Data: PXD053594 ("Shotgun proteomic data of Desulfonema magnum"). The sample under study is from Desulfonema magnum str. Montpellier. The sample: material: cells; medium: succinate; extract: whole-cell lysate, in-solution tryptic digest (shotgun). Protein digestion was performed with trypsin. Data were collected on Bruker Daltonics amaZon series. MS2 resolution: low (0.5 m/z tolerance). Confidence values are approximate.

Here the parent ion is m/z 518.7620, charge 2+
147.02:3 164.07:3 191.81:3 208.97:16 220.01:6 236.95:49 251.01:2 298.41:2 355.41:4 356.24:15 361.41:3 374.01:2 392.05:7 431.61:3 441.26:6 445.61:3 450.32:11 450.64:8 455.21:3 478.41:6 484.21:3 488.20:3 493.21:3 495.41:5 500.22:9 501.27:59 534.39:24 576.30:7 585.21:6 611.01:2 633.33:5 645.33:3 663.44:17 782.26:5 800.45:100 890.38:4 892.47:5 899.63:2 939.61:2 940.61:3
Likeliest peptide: HVHSLAGGMK
Confidence in the match: secure
Modified residues: none
Theoretical neutral mass: 1035.5284 Da
Error: -18.3 ppm
Backbone bonds with an ion: 6 of 9
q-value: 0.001
Organism: Desulfonema magnum
Measured neutral mass: 1035.509 Da
Stretches of unproven order: L5-A6, G7-M9
What each peak is:
mz,ion
147.02,y1
392.05,y4
576.30,y6
663.44,y7
800.45,y8
899.63,y9
450.32,y9(2+)
236.95,b2
890.38,b9
782.26,y8-H2O
356.24,b3-H2O
208.97,a2